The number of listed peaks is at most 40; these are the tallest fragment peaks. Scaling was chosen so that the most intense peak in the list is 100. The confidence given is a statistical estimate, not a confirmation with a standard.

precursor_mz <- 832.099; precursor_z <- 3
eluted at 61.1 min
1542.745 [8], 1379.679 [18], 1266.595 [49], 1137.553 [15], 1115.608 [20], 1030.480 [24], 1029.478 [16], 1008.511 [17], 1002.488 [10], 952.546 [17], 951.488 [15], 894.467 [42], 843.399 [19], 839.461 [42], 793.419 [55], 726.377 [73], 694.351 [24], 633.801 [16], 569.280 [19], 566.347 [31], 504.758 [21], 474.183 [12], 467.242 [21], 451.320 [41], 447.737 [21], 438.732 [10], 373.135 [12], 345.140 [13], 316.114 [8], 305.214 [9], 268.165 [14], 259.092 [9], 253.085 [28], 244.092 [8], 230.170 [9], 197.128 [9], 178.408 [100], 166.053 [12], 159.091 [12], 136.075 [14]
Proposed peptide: (+304.21)-TAGC(+57.02)VTGGEEIYLLC(+57.02)DK(+304.21), probability 99%
PTMs: a TMTpro tag on the N-terminus, carbamidomethylation on C4, carbamidomethylation on C15 and a TMTpro tag on K17 | Molecular formula: C95[13C]14H178N22[15N]4O35S2 | Calculated mass: 2493.2740 Da | Share of listed intensity explained: 59% | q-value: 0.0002 | Protein's organism: Homo sapiens | Precursor neutral mass: 2493.275 Da
Peak assignments: y3 at 726.377, b5 at 793.419, b10 at 1266.595, b6 at 894.467, y4 at 839.461, y1 at 451.320, y2 at 566.347, b4 at 694.351, y6 at 1115.608, b11 at 1379.679, b8 at 1008.511, y5 at 952.546, b7 at 951.488, b9 at 1137.553, Y immonium at 136.075, int TGGE at 345.140, int GGEE at 373.135, int EE at 259.092, intact tag at 305.214, int GEE at 316.114, b12 at 1542.745, int GGE at 244.092

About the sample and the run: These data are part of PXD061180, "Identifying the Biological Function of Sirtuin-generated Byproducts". Organism of origin: Homo sapiens. The sample: strain: HCT116; material: cell lysate; extract: soluble fraction after 48-58 °C heat gradient; multiplexed treatments: water control, O-acetyl-ADP-ribose, ADP-ribose, nicotinamide, NAD, AMP (1 mM each). Proteolysis was carried out with trypsin. For these measurements the instrument was Orbitrap Fusion Lumos and fragmentation was done by HCD.